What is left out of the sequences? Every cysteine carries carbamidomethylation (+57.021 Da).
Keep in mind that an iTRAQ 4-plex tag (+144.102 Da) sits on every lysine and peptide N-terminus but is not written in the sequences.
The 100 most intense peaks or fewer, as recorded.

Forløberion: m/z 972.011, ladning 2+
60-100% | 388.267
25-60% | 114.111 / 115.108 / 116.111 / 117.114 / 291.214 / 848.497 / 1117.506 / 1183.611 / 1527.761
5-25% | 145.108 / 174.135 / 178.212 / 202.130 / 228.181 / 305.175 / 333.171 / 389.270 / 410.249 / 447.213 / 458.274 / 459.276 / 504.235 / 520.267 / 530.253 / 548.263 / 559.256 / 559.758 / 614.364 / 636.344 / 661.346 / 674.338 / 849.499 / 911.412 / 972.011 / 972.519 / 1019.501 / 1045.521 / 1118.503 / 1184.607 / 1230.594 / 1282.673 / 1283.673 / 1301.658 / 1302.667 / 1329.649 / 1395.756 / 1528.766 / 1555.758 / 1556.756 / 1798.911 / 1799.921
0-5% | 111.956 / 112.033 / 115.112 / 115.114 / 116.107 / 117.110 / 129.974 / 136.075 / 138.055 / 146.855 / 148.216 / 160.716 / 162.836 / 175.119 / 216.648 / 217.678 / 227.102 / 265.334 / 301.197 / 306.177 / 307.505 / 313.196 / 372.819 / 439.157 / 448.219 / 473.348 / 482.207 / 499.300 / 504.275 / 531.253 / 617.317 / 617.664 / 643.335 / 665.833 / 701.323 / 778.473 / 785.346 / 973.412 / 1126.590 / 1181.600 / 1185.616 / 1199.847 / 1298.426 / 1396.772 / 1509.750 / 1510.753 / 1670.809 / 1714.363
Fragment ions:
| m/z | ion |
|---|---|
| 291.214 | y1 +K |
| 388.267 | y2 +P |
| 614.364 | y4 +PE |
| 1126.590 | y8 |
| 1183.611 | y9 +G |
| 1282.673 | y10 +V |
| 1395.756 | y11 +L |
| 202.130 | b1 +G |
| 333.171 | b2 +M |
| 447.213 | b3 +N |
| 548.263 | b4 +T |
| 661.346 | b5 +L |
| 1117.506 | b9 |
| 1230.594 | b10 +L |
| 1329.649 | b11 +V |
| 1555.758 | b13 +PE |
| 499.300 | y3-H2O |
| 530.253 | b4-H2O |
| 643.335 | b5-H2O |
| 174.135 | a1 |
| 305.175 | a2 |
| 520.267 | a4 |
| 1301.658 | a11 |
| 1527.761 | a13 |
| 972.011 | precursor++ |
| 227.102 | internal-PE |
| 136.075 | immonium Y |
| 145.108 | tag ion |
| 114.111 | tag reporter |
| 115.108 | tag reporter |
| 115.112 | tag reporter |
| 115.114 | tag reporter |
| 116.107 | tag reporter |
| 116.111 | tag reporter |
| 117.110 | tag reporter |
| 117.114 | tag reporter |
| 306.177 | a2 iso1 |
| 389.270 | y2 iso1 |
| 448.219 | b3 iso1 |
| 531.253 | b4-H2O iso1 |
| 972.519 | precursor++ iso1 |
| 1118.503 | b9 iso1 |
| 1184.607 | y9 iso1 |
| 1185.616 | y9 iso2 |
| 1283.673 | y10 iso1 |
| 1302.667 | a11 iso1 |
| 1528.766 | a13 iso1 |
| 1556.756 | b13 iso1 |
Interpretation: GMNTLVGYDLVPEPK, carrying a sodium ion in place of a proton (+21.982 Da) at an undetermined site [90%]
Protein: Cytochrome c oxidase subunit 5A, mitochondrial (Cox5a, P12787) | Residues: 69-83 | Precursor neutral mass: 1942.007 Da

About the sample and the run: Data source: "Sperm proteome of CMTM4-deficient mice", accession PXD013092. Taxon: Mus musculus. Recorded for this sample: material: sperm; itraq mix: Cmtm4 knockout and wild type. The enzyme used for digestion was trypsin. The spectra were recorded on Q Exactive.